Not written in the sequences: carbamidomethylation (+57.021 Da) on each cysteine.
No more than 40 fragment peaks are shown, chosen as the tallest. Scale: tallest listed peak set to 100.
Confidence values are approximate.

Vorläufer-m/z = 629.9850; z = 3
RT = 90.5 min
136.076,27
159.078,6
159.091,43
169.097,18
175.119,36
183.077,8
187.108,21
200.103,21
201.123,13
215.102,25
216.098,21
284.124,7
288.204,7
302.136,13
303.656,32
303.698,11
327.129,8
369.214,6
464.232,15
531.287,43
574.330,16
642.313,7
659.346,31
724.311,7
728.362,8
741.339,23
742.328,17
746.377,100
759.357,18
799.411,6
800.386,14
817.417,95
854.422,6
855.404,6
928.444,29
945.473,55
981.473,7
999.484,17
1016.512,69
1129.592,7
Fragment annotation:
- 175.119: y1
- 531.287: y4
- 659.346: y5
- 746.377: y6
- 817.417: y7
- 945.473: y8
- 1016.512: y9
- 1129.592: y10
- 215.102: b2
- 302.136: b3
- 759.357: b7
- 642.313: y5-NH3
- 728.362: y6-H2O
- 799.411: y7-H2O
- 800.386: y7-NH3
- 928.444: y8-NH3
- 464.232: y8-H2O^2+
- 999.484: y9-NH3
- 284.124: b3-H2O
- 741.339: b7-H2O
- 742.328: b7-NH3
- 854.422: b8-H2O
- 855.404: b8-NH3
- 187.108: a2
- 159.078: int. AS
- 200.103: int. AQ
- 201.123: int. SL
- 216.098: int. NT
Hits: {"VDSLENTLAQASQNLER": 0.99}
Modifications: none
Formula: C77H130N24O31
Calculated monoisotopic mass: 1886.9334 Da
Error: -0.1 ppm
Explained intensity: 80%
Cleavages seen: 10 of 16
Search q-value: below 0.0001
From protein: Glycerate kinase (IGS65_002070, A0AAX1K4J1)
Species: Streptococcus mutans
Measured neutral mass: 1886.933 Da

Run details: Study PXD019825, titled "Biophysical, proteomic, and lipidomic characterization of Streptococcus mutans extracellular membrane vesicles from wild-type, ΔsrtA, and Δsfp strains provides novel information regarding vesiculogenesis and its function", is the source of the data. The sample material stems from Streptococcus mutans serotype C. Protein digestion was performed with trypsin. Which instrument? Q Exactive HF.